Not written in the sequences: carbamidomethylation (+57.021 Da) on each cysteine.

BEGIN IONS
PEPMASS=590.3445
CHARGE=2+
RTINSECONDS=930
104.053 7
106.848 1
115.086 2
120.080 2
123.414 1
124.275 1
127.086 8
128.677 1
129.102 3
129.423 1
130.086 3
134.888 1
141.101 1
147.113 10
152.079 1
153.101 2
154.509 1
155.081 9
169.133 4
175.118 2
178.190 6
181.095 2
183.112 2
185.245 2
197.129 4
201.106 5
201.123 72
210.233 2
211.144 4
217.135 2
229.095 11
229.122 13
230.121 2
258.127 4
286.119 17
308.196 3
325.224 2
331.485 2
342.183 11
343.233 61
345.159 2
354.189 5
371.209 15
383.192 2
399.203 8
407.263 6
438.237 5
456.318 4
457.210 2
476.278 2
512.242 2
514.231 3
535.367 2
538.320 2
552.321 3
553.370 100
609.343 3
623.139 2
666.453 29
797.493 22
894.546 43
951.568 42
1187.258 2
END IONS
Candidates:
- DLGPMIPLPVK (prob. 99%)
Modified residues: none
Calculated monoisotopic mass: 1178.6733 Da
Intensity explained: 81%
Cleavages seen: 8 of 10
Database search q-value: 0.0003
Labelled peaks: 104.05: imm. M, 127.09: int. GP-CO, 129.10: y1-H2O, 130.09: y1-NH3, 147.11: y1, 155.08: int. GP, 169.13: int. PV-CO, 197.13: int. PV, 201.12: a2, 211.14: int. IP, 286.12: int. GPM, 308.20: int. PLP, 325.22: y3-H2O, 342.18: int. PMI, 343.23: y3, 383.19: b4, 399.20: int. LGPM, 407.26: int. PLPV, 456.32: y4, 514.23: b5, 552.32: int. PMIPL, 553.37: y5, 666.45: y6, 797.49: y7, 894.55: y8, 951.57: y9

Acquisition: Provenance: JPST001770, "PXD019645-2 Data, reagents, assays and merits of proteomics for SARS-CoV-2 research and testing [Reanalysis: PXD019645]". Digested with trypsin. Measurements were performed with Orbitrap Fusion Lumos as the instrument.